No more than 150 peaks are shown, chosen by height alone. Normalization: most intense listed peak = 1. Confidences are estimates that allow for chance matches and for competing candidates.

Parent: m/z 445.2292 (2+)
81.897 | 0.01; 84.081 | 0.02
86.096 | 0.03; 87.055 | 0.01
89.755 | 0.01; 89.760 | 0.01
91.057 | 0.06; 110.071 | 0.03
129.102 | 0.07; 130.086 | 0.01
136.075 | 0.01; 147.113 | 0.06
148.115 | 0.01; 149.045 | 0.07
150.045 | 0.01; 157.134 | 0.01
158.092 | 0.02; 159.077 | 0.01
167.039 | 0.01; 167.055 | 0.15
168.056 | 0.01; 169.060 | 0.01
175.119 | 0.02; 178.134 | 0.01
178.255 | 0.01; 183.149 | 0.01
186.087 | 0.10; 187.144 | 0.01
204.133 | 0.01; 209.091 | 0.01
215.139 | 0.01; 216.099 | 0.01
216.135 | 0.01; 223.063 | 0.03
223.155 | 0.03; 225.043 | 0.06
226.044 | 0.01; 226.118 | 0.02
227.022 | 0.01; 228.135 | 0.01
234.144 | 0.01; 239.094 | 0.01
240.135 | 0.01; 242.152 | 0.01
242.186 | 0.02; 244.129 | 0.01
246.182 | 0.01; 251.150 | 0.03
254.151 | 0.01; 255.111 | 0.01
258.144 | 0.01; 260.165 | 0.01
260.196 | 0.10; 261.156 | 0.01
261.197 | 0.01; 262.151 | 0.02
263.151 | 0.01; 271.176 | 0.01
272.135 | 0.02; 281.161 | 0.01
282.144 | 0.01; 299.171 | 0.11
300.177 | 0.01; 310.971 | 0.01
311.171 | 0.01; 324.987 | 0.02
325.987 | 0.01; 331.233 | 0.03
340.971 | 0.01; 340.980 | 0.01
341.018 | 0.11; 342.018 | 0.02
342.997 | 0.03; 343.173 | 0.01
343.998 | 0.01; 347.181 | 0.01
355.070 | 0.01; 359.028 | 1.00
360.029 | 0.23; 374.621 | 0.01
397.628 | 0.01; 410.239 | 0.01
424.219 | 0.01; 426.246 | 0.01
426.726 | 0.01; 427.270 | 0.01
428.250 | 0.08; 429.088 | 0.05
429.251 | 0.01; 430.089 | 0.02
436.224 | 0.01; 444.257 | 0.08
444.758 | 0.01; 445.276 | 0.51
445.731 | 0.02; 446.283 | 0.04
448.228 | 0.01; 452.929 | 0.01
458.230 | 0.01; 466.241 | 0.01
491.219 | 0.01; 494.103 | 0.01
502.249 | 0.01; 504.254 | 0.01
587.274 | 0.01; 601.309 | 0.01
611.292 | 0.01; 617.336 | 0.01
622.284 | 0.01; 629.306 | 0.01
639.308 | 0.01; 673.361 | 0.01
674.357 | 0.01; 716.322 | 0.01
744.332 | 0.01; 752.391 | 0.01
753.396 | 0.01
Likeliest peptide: HLNTYNK
Confidence: 0.90
Mods: none
Formula: C39H60N12O12
Precursor error: -1.7 ppm
Bonds covered: 5 of 6
Peak assignments:
y1-H2O	129.102
y1	147.113
immonium L/I	86.096
b2	251.150
immonium H	110.071
a2	223.155
immonium K-NH3	84.081
y1-NH3	130.086
b4	466.241
y2	261.156
immonium Y	136.075
y5	639.308
b4-H2O	448.228
y6	752.391
b3-H2O	347.181
y2-NH3	244.129
a5	601.309
b5-H2O	611.292
immonium N	87.055
y3	424.219
precursor-H2O 2+	436.224
y5-NH3	622.284
y6 isotope	753.396
b5	629.306
y1 isotope	148.115

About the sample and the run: Experimental condition: organism: Saccharomyces cerevisiae. The peptides result from digestion with trypsin. Precursors were fragmented using HCD.